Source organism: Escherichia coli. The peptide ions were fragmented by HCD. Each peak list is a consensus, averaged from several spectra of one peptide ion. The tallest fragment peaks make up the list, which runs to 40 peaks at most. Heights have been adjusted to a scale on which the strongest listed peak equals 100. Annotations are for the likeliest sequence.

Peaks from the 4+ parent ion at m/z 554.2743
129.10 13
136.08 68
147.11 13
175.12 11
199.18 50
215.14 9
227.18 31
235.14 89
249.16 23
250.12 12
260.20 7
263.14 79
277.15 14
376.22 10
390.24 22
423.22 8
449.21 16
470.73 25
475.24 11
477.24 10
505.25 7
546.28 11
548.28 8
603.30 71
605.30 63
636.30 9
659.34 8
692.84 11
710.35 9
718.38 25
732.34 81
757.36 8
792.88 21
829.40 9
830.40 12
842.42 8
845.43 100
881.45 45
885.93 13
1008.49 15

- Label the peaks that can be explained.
  175.12 = y1+ +R, 636.30 = y10++, 692.84 = y11++ +I, 757.36 = y12++ +E, 505.25 = y12+++, 792.88 = y13++ +A, 842.42 = y14++ +V, 885.93 = y15++ +S, 227.18 = b2+ +LL, 830.40 = b8+, 199.18 = a2+

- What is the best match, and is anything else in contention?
  * LLGC[Carbamidomethyl]SVAEIESDRLHC[Carbamidomethyl]AQR (confidence 0.99)